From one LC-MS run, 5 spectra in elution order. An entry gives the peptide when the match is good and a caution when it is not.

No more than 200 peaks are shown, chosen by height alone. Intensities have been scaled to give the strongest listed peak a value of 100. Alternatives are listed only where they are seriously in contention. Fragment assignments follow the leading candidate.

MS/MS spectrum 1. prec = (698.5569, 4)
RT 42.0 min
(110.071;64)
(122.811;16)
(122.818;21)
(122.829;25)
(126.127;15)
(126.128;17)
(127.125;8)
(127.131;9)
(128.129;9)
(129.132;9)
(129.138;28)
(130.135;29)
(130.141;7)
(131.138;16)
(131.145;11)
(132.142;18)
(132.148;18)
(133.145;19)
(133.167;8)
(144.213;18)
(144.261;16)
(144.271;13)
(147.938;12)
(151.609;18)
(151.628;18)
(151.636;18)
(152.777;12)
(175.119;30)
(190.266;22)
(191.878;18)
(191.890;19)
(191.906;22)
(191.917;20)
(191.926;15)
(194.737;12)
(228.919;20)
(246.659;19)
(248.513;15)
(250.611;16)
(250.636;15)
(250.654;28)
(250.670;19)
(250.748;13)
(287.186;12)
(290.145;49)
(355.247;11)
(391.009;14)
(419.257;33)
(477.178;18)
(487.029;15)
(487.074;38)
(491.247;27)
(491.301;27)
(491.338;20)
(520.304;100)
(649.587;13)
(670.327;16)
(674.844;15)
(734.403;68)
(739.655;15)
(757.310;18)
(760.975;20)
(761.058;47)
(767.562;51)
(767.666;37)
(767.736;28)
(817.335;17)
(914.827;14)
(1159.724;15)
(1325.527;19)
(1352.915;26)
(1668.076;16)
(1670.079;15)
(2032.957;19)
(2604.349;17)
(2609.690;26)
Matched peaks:
175.119  y(1) +R
290.145  y(2) +D
419.257  b(1) +[TMTpro]-N
520.304  b(2) +T
734.403  b(4) +VD
110.071  immonium H
126.127  tag reporter
126.128  tag reporter
127.125  tag reporter
127.131  tag reporter
128.129  tag reporter
129.132  tag reporter
129.138  tag reporter
130.135  tag reporter
130.141  tag reporter
131.138  tag reporter
131.145  tag reporter
132.142  tag reporter
132.148  tag reporter
133.145  tag reporter
Proposed peptides: {"[TMTpro]-NTVDLVNTHHLHS[Phospho]SSDDEDDR as its M+1 isotope": "long shot, 10%", "[TMTpro]-NTVDLVNTHHLHSS[Phospho]SDDEDDR as its M+1 isotope": "long shot, 10%", "[TMTpro]-NTVDLVN[Deamidated]T[Phospho]HHLHSSSDDEDDR": "long shot, 10%", "[TMTpro]-NTVDLVNTHHLHSSS[Phospho]DDEDDR as its M+1 isotope": "long shot, 5%", "another sequence or form": "likely, 65%"}

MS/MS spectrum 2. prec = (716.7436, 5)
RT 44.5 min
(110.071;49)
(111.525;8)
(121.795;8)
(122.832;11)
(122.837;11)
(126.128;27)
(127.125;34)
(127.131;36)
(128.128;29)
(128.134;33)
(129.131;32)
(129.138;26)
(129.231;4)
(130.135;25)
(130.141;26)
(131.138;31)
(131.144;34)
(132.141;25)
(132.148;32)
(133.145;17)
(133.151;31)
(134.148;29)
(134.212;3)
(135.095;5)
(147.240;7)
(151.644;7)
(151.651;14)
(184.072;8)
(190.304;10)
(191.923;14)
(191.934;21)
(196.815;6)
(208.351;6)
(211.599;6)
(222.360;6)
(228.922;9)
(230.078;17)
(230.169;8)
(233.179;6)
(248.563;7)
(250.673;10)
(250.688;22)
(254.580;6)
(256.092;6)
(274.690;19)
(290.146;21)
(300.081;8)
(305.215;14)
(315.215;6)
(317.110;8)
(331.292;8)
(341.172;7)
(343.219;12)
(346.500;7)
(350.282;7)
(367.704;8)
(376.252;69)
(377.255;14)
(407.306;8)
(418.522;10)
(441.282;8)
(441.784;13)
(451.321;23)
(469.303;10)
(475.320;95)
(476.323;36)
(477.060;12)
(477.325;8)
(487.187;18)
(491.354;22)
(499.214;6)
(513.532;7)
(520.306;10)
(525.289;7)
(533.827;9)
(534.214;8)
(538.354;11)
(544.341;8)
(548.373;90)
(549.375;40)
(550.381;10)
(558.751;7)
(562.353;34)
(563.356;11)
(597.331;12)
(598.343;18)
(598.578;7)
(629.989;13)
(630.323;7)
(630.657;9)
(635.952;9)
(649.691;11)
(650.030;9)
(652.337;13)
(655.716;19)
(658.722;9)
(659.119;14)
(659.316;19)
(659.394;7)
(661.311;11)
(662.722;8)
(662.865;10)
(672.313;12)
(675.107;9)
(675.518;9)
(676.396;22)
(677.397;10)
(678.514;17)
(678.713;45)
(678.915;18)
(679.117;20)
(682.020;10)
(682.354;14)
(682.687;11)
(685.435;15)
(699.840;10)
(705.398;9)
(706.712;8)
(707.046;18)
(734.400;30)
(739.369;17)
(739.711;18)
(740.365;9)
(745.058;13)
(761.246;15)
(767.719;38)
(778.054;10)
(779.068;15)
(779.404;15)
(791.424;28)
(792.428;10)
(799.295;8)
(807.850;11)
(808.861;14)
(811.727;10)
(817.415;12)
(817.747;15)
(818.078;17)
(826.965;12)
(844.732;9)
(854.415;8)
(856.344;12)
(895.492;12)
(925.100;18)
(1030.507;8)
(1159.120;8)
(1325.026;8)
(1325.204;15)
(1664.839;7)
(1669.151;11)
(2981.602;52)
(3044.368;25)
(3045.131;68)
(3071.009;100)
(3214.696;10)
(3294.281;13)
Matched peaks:
451.321  y(1) +K[TMTpro]
548.373  y(2) +P
274.690  y(2)^2+
685.435  y(3) +H
343.219  y(3)^2+
441.282  y(5)^2+ +PV
376.252  b(1) +[TMTpro]-A
475.320  b(2) +V
562.353  b(3) +S
676.396  b(4) +N
791.424  b(5) +D
705.398  y(10)-H3PO4^2+
544.341  b(3)-H2O
230.078  int(GDG)
317.110  int(SND)
110.071  immonium H
305.215  tag ion
126.128  tag reporter
127.125  tag reporter
127.131  tag reporter
128.128  tag reporter
128.134  tag reporter
129.131  tag reporter
129.138  tag reporter
130.135  tag reporter
130.141  tag reporter
131.138  tag reporter
131.144  tag reporter
132.141  tag reporter
132.148  tag reporter
133.145  tag reporter
133.151  tag reporter
134.148  tag reporter
377.255  b(1) iso1
441.784  y(5)^2+ iso1
476.323  b(2) iso1
477.325  b(2) iso2
549.375  y(2) iso1
550.381  y(2) iso2
563.356  b(3) iso1
677.397  b(4) iso1
792.428  b(5) iso1
Proposed peptides: {"[TMTpro]-AVSNDNEDTNGDGVHEITSRDS[Phospho]PVHPK[TMTpro] as its M+1 isotope": "toss-up, 40%", "[TMTpro]-AVSNDNEDTNGDGVHEITS[Phospho]RDSPVHPK[TMTpro] as its M+1 isotope": "long shot, 20%", "[TMTpro]-AVSNDNEDTNGDGVHEIT[Phospho]SRDSPVHPK[TMTpro] as its M+1 isotope": "long shot, 10%", "[TMTpro]-AVSNDNEDT[Phospho]N[Deamidated]GDGVHEITSRDSPVHPK[TMTpro]": "long shot, 10%", "another sequence or form": "long shot, 20%"}

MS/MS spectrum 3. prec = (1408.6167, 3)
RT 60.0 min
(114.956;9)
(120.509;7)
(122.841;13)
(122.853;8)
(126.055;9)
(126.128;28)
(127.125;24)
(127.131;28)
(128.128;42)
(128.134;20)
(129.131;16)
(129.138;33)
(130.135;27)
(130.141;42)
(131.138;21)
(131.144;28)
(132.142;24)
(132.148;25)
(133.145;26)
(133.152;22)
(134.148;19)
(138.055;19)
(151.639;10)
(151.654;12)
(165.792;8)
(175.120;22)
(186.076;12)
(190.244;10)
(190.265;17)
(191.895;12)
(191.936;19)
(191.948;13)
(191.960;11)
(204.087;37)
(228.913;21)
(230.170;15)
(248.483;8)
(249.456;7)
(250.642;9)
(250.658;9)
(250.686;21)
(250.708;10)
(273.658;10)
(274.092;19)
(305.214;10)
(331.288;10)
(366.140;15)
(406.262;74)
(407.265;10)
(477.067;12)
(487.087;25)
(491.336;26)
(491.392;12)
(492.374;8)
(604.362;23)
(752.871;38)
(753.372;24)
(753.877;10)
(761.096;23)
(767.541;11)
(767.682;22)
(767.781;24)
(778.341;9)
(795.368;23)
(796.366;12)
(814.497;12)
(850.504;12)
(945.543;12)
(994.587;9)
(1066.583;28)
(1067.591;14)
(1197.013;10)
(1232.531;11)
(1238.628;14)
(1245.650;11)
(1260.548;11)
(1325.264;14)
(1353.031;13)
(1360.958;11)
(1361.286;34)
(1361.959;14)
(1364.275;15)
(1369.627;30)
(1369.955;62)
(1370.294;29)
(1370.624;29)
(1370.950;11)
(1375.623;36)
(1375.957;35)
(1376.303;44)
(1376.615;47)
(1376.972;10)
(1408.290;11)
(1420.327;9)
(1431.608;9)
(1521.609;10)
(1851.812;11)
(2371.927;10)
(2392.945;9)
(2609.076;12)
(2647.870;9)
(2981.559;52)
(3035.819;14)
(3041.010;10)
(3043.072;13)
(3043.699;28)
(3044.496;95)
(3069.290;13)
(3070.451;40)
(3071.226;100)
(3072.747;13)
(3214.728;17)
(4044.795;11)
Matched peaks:
175.120  y(1) +R
850.504  y(4) +NK[TMTpro]E
1066.583  y(6) +SE
1238.628  y(8) +GD
752.871  y(10)^2+ +HE
1197.013  y(18)^2+
406.262  b(1) +[TMTpro]-T
604.362  b(3) +PT
814.497  b(5) +PL
945.543  b(6) +M
1245.650  b(9) +AND
1521.609  b(25)^2+
1375.623  parent-H3PO4^3+
1408.290  parent^3+
305.214  tag ion
126.128  tag reporter
127.125  tag reporter
127.131  tag reporter
128.128  tag reporter
128.134  tag reporter
129.131  tag reporter
129.138  tag reporter
130.135  tag reporter
130.141  tag reporter
131.138  tag reporter
131.144  tag reporter
132.142  tag reporter
132.148  tag reporter
133.145  tag reporter
133.152  tag reporter
134.148  tag reporter
407.265  b(1) iso1
753.372  y(10)^2+ iso1
753.877  y(10)^2+ iso2
1067.591  y(6) iso1
1375.957  parent-H3PO4^3+ iso1
Proposed peptides: {"[TMTpro]-TPTPLMANDS[Phospho]TETSEAGEEEEDHEGDSENK[TMTpro]ER as its M+1 isotope": "toss-up, 50%", "[TMTpro]-TPTPLMANDSTETS[Phospho]EAGEEEEDHEGDSENK[TMTpro]ER as its M+1 isotope": "long shot, 20%", "[TMTpro]-TPTPLMANDST[Phospho]ETSEAGEEEEDHEGDSENK[TMTpro]ER as its M+1 isotope": "long shot, 15%", "[TMTpro]-TPTPLMANDSTET[Phospho]SEAGEEEEDHEGDSENK[TMTpro]ER as its M+1 isotope": "long shot, 5%"}
Too few site-determining ions to place the modification firmly.

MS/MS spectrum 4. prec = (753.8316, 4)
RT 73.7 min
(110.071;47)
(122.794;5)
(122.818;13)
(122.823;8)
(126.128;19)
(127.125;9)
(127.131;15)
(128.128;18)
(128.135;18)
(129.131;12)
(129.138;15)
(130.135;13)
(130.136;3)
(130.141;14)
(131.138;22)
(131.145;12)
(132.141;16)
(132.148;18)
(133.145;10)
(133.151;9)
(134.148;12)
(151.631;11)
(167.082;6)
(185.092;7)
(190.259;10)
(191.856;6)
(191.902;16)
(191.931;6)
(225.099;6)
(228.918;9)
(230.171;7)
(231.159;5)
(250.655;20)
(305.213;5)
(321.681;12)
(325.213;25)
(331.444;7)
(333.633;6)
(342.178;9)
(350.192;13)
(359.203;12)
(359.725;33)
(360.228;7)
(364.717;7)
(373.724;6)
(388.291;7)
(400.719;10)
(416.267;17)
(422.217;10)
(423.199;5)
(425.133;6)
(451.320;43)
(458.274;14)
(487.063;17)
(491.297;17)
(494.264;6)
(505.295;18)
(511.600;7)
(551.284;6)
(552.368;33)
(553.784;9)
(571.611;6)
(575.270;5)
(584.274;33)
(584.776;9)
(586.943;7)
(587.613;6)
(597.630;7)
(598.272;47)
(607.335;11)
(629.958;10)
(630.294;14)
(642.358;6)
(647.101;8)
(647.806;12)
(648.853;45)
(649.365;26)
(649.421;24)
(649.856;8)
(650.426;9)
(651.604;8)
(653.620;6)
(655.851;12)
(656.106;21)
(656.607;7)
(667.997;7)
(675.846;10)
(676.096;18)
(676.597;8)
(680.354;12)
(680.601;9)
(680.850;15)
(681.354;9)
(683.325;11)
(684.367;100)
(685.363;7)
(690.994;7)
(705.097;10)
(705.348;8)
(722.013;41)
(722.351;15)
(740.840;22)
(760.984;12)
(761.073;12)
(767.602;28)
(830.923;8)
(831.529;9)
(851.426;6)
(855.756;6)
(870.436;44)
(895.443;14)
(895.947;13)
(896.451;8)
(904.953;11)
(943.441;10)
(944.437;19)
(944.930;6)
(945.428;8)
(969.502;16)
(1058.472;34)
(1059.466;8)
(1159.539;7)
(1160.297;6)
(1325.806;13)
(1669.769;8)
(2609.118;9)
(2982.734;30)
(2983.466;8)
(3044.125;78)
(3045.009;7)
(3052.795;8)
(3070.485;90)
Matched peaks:
451.320  y(1) +K[TMTpro]
552.368  y(2) +T
649.421  y(3) +P
325.213  y(3)^2+
505.295  b(2) +[TMTpro]-AE
642.358  b(3) +H
321.681  b(3)^2+
350.192  b(4)^2+ +G
422.217  b(6)^2+ +SG
607.335  b(9)^2+ +LTR
359.725  y(4)-H3PO4^2+
831.529  y(5)-H3PO4
416.267  y(5)-H3PO4^2+
648.853  b(10)-H3PO4^2+
110.071  immonium H
305.213  tag ion
126.128  tag reporter
127.125  tag reporter
127.131  tag reporter
128.128  tag reporter
128.135  tag reporter
129.131  tag reporter
129.138  tag reporter
130.135  tag reporter
130.136  tag reporter
130.141  tag reporter
131.138  tag reporter
131.145  tag reporter
132.141  tag reporter
132.148  tag reporter
133.145  tag reporter
133.151  tag reporter
134.148  tag reporter
360.228  y(4)-H3PO4^2+ iso1
650.426  y(3) iso1
Proposed peptides: {"[TMTpro]-AEHGSGLTRT[Phospho]PS[Phospho]S[Phospho]EEIS[Phospho]PTK[TMTpro]": "very likely, 95%"}

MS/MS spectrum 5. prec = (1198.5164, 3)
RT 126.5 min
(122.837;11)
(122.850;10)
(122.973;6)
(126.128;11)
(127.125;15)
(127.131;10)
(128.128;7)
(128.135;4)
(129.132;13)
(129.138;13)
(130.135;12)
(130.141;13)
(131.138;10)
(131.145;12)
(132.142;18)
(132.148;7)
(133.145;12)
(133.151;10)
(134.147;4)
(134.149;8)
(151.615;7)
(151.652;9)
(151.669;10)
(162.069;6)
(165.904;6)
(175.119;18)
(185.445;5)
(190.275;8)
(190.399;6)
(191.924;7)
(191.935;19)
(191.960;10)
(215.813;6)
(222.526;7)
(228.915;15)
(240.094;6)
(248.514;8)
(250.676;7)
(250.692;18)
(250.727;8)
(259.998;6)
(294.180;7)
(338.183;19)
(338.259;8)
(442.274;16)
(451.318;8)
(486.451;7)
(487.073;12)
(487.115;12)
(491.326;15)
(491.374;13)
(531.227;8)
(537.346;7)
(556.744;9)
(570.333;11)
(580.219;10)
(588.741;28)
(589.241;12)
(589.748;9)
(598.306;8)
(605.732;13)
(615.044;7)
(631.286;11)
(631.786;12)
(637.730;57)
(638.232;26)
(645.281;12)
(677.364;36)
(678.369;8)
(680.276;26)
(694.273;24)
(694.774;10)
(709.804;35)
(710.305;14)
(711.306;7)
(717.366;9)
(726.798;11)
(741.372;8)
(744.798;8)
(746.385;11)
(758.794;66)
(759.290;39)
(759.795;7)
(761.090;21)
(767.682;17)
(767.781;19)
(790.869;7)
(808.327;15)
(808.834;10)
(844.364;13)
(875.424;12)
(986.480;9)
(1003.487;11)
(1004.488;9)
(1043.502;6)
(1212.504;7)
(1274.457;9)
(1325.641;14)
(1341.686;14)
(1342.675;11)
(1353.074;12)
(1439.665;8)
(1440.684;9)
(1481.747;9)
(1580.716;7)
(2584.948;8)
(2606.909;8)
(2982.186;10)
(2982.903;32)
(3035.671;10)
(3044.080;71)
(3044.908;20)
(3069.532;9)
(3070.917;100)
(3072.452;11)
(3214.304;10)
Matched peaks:
175.119  y(1) +R
338.183  y(2) +Y
677.364  y(5) +PEL
844.364  y(6) +S[Phospho]
1439.665  y(11)
442.274  b(1) +[TMTpro]-H
570.333  b(2) +Q
717.366  b(3) +M[Oxidation]
580.219  b(6)^2+ +S[Phospho]C[Carbamidomethyl]D
1274.457  b(7) +D
637.730  b(7)^2+
694.273  b(8)^2+ +I
758.794  b(9)^2+ +E
808.327  b(10)^2+ +V
746.385  y(6)-H3PO4
875.424  y(7)-H3PO4
1003.487  y(8)-H3PO4
1212.504  y(9)-NH3
1341.686  y(11)-H3PO4
531.227  b(6)-H3PO4^2+
588.741  b(7)-H3PO4^2+
645.281  b(8)-H3PO4^2+
709.804  b(9)-H3PO4^2+
126.128  tag reporter
127.125  tag reporter
127.131  tag reporter
128.128  tag reporter
128.135  tag reporter
129.132  tag reporter
129.138  tag reporter
130.135  tag reporter
130.141  tag reporter
131.138  tag reporter
131.145  tag reporter
132.142  tag reporter
132.148  tag reporter
133.145  tag reporter
133.151  tag reporter
134.147  tag reporter
134.149  tag reporter
589.241  b(7)-H3PO4^2+ iso1
589.748  b(7)-H3PO4^2+ iso2
638.232  b(7)^2+ iso1
678.369  y(5) iso1
694.774  b(8)^2+ iso1
710.305  b(9)-H3PO4^2+ iso1
759.290  b(9)^2+ iso1
759.795  b(9)^2+ iso2
808.834  b(10)^2+ iso1
1004.488  y(8)-H3PO4 iso1
Proposed peptides: {"[TMTpro]-HQM[Oxidation]S[Phospho]C[Carbamidomethyl]DDIEVLSTGT[Phospho]PLQQES[Phospho]PELYR": "toss-up, 55%", "[TMTpro]-HQM[Oxidation]S[Phospho]C[Carbamidomethyl]DDIEVLS[Phospho]TGTPLQQES[Phospho]PELYR": "long shot, 25%", "[TMTpro]-HQM[Oxidation]S[Phospho]C[Carbamidomethyl]DDIEVLST[Phospho]GTPLQQES[Phospho]PELYR": "long shot, 20%"}
Too few site-determining ions to place the modification firmly.

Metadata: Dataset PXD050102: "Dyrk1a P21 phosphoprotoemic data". The analysed material came from Mus musculus. Cleavage enzyme: trypsin. Instrument used: Orbitrap Fusion. Fragmentation used: HCD.